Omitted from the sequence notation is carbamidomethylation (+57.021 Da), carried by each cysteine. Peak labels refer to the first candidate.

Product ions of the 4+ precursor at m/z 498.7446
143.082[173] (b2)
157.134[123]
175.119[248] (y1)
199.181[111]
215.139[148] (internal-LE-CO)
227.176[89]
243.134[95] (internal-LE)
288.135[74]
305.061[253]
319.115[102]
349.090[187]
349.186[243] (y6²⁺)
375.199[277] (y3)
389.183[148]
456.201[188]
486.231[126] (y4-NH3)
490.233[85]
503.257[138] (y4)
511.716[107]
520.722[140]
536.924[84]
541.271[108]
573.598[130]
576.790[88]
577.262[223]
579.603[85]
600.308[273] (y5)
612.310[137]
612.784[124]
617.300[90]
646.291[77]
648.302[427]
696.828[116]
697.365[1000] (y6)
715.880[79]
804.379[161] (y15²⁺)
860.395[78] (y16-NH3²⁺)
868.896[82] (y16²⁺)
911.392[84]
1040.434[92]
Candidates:
1. AALEGFLAALQGDPPQAER plus a calcium ion in place of two protons (+37.947 Da), site not determined (0.40)

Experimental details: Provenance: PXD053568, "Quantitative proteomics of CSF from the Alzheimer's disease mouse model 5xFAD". The sample material stems from Mus musculus. enzyme=trypsin. Measured on Q Exactive HF (HCD).